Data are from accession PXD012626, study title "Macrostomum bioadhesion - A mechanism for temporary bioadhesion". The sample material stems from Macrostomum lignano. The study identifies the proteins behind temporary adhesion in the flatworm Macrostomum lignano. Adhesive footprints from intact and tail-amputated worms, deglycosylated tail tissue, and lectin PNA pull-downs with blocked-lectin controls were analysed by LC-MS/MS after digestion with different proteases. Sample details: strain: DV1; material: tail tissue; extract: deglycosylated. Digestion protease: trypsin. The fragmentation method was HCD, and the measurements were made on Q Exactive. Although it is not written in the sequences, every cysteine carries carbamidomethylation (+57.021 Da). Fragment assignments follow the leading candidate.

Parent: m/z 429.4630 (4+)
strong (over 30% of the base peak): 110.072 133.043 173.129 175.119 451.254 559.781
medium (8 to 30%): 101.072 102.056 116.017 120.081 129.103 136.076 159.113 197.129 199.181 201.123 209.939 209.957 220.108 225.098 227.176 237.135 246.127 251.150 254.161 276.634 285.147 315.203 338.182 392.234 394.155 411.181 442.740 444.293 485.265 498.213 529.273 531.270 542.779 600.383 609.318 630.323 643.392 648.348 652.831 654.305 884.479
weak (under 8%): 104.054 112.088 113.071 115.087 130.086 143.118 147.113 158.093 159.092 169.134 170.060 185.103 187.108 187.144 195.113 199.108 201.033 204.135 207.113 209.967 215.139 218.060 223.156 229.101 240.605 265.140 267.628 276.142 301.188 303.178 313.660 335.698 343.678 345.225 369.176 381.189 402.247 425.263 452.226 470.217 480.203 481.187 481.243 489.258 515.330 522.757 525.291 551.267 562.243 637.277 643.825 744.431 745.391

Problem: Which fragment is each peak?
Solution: 175.12 y1 +R, 338.18 y2 +Y, 452.23 y3 +N, 648.35 y5 +PV, 451.25 y7 2+ +PR, 531.27 y8 2+ +C, 559.78 y9 2+ +G, 609.32 y10 2+ +V, 652.83 y11 2+ +S, 481.24 y12 3+ +H, 411.18 b3 +CLH, 498.21 b4 +S, 654.31 b6 +VG, 158.09 y1-NH3, 884.48 y7-NH3, 442.74 y7-NH3 2+, 522.76 y8-NH3 2+, 551.27 y9-NH3 2+, 643.83 y11-H2O 2+, 480.20 b4-H2O, 240.61 b4-H2O 2+, 133.04 a1, 246.13 a2, 470.22 a4, 159.11 internal SV-CO, 169.13 internal PV-CO, 187.11 internal SV, 197.13 internal PV, 218.06 internal GC, 223.16 internal LH-CO, 225.10 internal HS, 251.15 internal LH, 254.16 internal PR, 381.19 internal HSVG, 110.07 imm. H, 112.09 imm. R-NH3, 136.08 imm. Y

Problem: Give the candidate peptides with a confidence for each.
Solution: {"CLHSVGCPRPVNYR": "99%"}

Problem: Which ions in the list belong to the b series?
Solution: b3, b4 and b6.